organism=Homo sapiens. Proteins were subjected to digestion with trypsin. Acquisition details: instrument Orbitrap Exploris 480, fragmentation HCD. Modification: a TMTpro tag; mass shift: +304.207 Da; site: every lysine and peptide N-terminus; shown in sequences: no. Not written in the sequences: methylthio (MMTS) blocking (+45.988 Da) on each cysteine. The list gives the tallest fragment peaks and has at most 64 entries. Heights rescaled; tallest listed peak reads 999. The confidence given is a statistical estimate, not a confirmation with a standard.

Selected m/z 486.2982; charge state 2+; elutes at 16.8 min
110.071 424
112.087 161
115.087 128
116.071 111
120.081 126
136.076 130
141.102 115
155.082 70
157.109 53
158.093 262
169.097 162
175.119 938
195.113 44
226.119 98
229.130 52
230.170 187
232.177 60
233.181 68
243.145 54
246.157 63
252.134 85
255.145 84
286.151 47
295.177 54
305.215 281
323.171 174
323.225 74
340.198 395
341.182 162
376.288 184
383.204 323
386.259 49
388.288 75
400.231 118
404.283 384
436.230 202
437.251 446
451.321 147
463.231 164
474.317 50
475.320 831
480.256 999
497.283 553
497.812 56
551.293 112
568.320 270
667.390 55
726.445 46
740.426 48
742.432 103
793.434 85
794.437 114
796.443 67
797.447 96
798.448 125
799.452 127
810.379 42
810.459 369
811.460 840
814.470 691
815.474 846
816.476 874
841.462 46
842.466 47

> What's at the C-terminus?
Arginine (R)

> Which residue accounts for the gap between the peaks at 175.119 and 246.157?
The gap amounts to 71.038; the matching residue is alanine (A) at residue mass 71.037.

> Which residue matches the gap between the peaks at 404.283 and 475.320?
The gap comes to 71.037. The residue that fits is alanine (A), residue mass 71.037.

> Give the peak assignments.
112.09: imm(R-NH3)
157.11: y1-H2O
158.09: y1-NH3
175.12: y1
226.12: int(PGA)
229.13: y2-NH3
246.16: y2
252.13: int(PPG)
286.15: y3-NH3
305.22: intact tag
323.17: int(APPG)
376.29: a1
383.20: y4-NH3
400.23: y4
404.28: b1
475.32: b2
480.26: y5-NH3
497.28: y5
551.29: y6-NH3
568.32: y6
726.45: b5

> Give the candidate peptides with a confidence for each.
VAPPGAR - secure, 98%